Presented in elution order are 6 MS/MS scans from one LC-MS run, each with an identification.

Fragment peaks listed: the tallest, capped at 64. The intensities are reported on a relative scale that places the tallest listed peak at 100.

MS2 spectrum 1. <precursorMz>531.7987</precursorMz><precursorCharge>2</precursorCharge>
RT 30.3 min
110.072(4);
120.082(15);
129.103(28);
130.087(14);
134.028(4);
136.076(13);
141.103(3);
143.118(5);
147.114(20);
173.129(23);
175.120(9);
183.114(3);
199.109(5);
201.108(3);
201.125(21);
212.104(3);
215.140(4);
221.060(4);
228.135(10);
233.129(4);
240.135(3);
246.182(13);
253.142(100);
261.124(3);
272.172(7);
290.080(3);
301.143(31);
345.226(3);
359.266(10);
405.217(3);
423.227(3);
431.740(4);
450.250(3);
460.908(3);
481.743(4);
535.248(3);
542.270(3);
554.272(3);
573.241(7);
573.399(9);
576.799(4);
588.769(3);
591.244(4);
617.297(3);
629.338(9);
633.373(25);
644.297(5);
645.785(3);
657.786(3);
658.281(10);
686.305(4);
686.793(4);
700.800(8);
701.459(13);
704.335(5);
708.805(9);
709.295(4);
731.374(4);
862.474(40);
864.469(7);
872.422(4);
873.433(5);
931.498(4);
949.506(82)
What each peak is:
147.114 → y1
246.182 → y2
359.266 → y3
573.399 → y5
862.474 → y7
431.740 → y7^2+
949.506 → y8
201.125 → b2
591.244 → b5
704.335 → b6
129.103 → y1-H2O
130.087 → y1-NH3
423.227 → y7-NH3^2+
931.498 → y8-H2O
183.114 → b2-H2O
573.241 → b5-H2O
173.129 → a2
What it could be:
- ISC(+57.02)Q(+0.98)TLIVK | confident, 99%
Precursor error: +3.5 ppm | Share of listed intensity explained: 43% | Organism: Homo sapiens | Precursor neutral mass: 1061.583 Da

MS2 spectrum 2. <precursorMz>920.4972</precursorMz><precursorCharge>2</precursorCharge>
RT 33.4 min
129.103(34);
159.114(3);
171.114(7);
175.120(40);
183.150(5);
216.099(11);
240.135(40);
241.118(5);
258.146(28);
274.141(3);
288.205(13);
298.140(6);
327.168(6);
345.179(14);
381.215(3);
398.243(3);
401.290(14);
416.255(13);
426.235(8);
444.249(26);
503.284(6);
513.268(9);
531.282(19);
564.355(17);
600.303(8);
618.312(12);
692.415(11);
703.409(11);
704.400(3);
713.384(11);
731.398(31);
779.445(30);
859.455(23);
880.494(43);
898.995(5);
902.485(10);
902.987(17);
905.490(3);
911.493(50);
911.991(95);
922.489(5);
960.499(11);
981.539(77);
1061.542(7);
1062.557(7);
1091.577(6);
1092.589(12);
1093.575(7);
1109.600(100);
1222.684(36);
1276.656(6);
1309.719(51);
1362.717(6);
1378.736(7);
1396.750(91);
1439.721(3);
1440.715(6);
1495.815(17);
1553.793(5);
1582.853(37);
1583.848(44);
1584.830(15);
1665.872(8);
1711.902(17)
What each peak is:
175.120 → y1
288.205 → y2
401.290 → y3
564.355 → y4
692.415 → y5
779.445 → y6
880.494 → y7
981.539 → y8
1109.600 → y9
1222.684 → y10
1309.719 → y11
1396.750 → y12
1495.815 → y13
1582.853 → y14
1711.902 → y15
258.146 → b2
345.179 → b3
444.249 → b4
531.282 → b5
618.312 → b6
731.398 → b7
859.455 → b8
960.499 → b9
1061.542 → b10
1276.656 → b12
1439.721 → b13
1665.872 → b15
1378.736 → y12-H2O
240.135 → b2-H2O
241.118 → b2-NH3
327.168 → b3-H2O
426.235 → b4-H2O
513.268 → b5-H2O
600.303 → b6-H2O
713.384 → b7-H2O
416.255 → a4
503.284 → a5
911.493 → prec-H2O^2+
911.991 → prec-NH3^2+
216.099 → SQ internal
274.141 → SVS internal
1583.848 → y14 13C
What it could be:
- KESVSSLQTTSQYLIR | confident, 99%
Precursor error: +3.3 ppm | Share of listed intensity explained: 86% | Organism: Homo sapiens | Precursor neutral mass: 1838.980 Da

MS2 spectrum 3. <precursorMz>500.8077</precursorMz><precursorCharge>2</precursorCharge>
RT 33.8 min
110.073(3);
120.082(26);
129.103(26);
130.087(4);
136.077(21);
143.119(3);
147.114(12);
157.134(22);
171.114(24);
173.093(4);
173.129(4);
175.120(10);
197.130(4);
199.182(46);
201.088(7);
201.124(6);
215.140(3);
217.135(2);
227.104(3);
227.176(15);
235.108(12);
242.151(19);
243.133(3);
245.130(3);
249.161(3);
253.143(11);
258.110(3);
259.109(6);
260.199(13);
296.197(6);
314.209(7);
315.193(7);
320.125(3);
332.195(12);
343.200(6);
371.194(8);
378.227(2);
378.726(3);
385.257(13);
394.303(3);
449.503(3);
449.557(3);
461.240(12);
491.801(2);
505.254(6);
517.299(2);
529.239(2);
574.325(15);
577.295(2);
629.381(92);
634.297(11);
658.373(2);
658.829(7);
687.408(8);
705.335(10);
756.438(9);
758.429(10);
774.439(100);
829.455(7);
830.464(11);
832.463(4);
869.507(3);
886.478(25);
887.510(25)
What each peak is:
147.114 → y1
332.195 → y3
461.240 → y4
574.325 → y5
687.408 → y6
774.439 → y7
227.176 → b2
314.209 → b3
129.103 → y1-H2O
130.087 → y1-NH3
756.438 → y7-H2O
869.507 → y8-H2O
296.197 → b3-H2O
199.182 → a2
491.801 → prec-H2O^2+
What it could be:
- ILSLLEGQK | probable, 90%
Precursor error: +4.4 ppm | Share of listed intensity explained: 37% | Precursor neutral mass: 999.601 Da

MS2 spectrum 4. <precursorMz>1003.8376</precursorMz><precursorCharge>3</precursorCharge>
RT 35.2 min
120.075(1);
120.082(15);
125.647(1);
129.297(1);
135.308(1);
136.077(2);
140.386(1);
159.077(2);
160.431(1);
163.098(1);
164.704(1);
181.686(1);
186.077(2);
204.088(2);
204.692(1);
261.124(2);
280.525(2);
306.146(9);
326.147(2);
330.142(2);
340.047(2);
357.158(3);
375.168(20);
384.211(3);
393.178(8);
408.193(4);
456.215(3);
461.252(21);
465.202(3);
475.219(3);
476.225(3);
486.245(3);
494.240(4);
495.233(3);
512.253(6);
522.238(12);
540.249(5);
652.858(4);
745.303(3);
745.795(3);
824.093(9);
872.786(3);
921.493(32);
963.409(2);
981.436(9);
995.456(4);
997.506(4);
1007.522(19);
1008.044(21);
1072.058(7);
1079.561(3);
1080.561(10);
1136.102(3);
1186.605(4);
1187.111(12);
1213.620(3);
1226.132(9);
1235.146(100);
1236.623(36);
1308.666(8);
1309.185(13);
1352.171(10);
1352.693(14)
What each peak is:
486.245 → y4
384.211 → y7^2+
921.493 → y9
461.252 → y9^2+
1079.561 → y11
1007.522 → y19^2+
1072.058 → y20^2+
1136.102 → y21^2+
1186.605 → y22^2+
1235.146 → y23^2+
1308.666 → y24^2+
1352.171 → y25^2+
159.077 → b2
306.146 → b3
393.178 → b4
540.249 → b5
995.456 → b9
1226.132 → y23-H2O^2+
375.168 → b4-H2O
522.238 → b5-H2O
512.253 → a5
997.506 → prec-H2O^3+
120.082 → imm(F)
1080.561 → y11 13C
1187.111 → y22^2+ 13C
What it could be:
- TGFSFPTQEPRPQTQNLGTPGPALSHSR as its M+1 isotope | probable, 90%
Share of listed intensity explained: 65% | Organism: Homo sapiens | Precursor neutral mass: 3008.491 Da (M+1 peak)

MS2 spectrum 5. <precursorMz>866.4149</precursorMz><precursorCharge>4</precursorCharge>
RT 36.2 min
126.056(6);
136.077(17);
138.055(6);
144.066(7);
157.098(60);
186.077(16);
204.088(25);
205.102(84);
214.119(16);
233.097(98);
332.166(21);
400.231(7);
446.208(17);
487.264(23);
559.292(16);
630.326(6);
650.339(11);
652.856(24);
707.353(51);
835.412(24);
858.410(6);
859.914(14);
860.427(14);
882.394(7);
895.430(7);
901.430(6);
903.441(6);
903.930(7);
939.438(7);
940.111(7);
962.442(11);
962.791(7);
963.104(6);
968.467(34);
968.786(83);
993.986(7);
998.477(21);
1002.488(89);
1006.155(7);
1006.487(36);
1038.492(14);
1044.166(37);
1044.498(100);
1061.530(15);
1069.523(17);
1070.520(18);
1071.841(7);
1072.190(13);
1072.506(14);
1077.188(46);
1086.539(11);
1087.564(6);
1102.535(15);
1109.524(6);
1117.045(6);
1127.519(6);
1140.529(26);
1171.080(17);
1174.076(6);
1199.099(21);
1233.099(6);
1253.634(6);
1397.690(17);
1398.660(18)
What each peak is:
400.231 → y3
487.264 → y4
650.339 → y5
707.353 → y6
835.412 → y7
998.477 → y8
1069.523 → y9
1140.529 → y10
1253.634 → y11
1397.690 → y13
859.914 → y16^2+
903.441 → y17^2+
1002.488 → y19^2+
1102.535 → y21^2+
1171.080 → y22^2+
858.410 → y24^3+
939.438 → y26^3+
968.467 → y27^3+
1006.155 → y28^3+
1044.166 → y29^3+
1077.188 → y30^3+
233.097 → b2
332.166 → b3
446.208 → b4
559.292 → b5
993.986 → y19-NH3^2+
205.102 → a2
214.119 → VN internal
136.077 → imm(Y)
1006.487 → y28^3+ 13C
1044.498 → y29^3+ 13C
1070.520 → y9 13C
What it could be:
- TMVNISDQTMHSIPTSPSHGSIAAYQGYSPQR as its M+1 isotope | probable, 90%
Share of listed intensity explained: 67% | Organism: Homo sapiens | Precursor neutral mass: 3461.630 Da (M+1 peak)

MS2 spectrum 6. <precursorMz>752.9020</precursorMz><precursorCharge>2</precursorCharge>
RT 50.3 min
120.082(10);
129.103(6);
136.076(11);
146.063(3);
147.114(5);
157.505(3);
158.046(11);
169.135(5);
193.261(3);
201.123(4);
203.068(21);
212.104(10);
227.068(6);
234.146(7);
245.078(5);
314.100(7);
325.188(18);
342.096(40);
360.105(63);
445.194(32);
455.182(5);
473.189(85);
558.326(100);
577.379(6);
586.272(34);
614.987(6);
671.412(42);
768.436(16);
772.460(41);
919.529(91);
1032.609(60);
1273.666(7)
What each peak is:
147.114 → y1
234.146 → y2
558.326 → y5
671.412 → y6
772.460 → y7
919.529 → y8
1032.609 → y9
158.046 → b1
245.078 → b2
360.105 → b3
473.189 → b4
586.272 → b5
129.103 → y1-H2O
227.068 → b2-H2O
342.096 → b3-H2O
455.182 → b4-H2O
445.194 → a4
201.123 → LS internal
203.068 → SD internal
212.104 → PN internal
325.188 → LPN internal
120.082 → imm(F)
What it could be:
- (+42.01)-DSDILFTLPNLSK | confident, 99%
Precursor error: +4.9 ppm | Share of listed intensity explained: 91% | Organism: Homo sapiens | Precursor neutral mass: 1503.789 Da

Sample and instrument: The sample material stems from Homo sapiens. The proteins were cleaved with trypsin. The peptide ions were fragmented by HCD.